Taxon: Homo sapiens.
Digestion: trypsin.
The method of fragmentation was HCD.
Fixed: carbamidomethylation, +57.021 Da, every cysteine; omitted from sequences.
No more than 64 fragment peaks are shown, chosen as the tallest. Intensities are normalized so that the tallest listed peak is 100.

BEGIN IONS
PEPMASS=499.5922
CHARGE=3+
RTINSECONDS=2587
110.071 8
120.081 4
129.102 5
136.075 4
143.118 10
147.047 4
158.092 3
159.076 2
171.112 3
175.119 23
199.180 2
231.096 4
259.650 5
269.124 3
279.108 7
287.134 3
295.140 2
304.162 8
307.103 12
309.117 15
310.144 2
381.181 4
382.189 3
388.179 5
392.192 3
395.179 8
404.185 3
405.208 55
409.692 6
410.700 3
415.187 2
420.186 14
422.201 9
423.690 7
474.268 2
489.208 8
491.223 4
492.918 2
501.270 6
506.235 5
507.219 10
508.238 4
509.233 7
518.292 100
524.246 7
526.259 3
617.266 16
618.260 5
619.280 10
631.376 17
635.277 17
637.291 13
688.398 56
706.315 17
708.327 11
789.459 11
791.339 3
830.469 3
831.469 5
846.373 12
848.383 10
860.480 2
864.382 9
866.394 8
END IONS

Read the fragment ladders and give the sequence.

Precursor neutral mass is 1495.755 Da (m/z 499.5922, charge state 3+).

Series: y; read from: C-terminus; start: water plus a proton (19.018):
y1 175.119: +156.101 = R
y2 304.162: +129.043 = E
y3 405.208: +101.046 = T
y4 518.292: +113.084 = L/I
y5 631.376: +113.084 = L/I
y6 688.398: +57.022 = G
y8 860.480: +172.082 = maybe A + T; order not shown
Step from the last y ion to MH+: 636.28 = a gap of unknown composition

b ions read from the N-terminal end; the starting point is a proton (1.007):
b(n) 309.117: +308.110 = a gap of unknown composition
b(n) 422.201: +113.084 = L/I
b(n) 509.233: +87.032 = S
b(n) 637.291: +128.058 = Q
b(n) 708.327: +71.036 = A
b(n) 866.394: +158.067 = maybe A + S, or G + T; order not shown

b 708.327 plus y 688.398 differs from the neutral mass plus two protons by 101.04 = T

The steps fix {308.110}LSQATGLLTER, where a mass stands for residues that they leave open. Read L as L or I.

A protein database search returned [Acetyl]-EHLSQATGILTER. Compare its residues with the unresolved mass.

The gap of 308.110 is [Acetyl]-EH, calculated 308.112.
Whole peptide: calculated 1495.763 Da, measured 1495.755.

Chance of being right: 99%
Marked peaks: imm H 110.071, GI-CO internal 143.118, y1-NH3 158.092, TG internal 159.076, GI internal 171.112, y1 175.119, TE internal 231.096, y4++ 259.650, y2-NH3 287.134, y2 304.162, b2 309.117, b5-H2O++ 310.144, y3-NH3 388.179, b3-H2O 404.185, y3 405.208, b3 422.201, b4-H2O 491.223, y4-NH3 501.270, b4 509.233, y4 518.292, b5-H2O 619.280, y5 631.376, b5 637.291, y6 688.398, b6 708.327, b8-H2O 848.383, y8 860.480, b8 866.394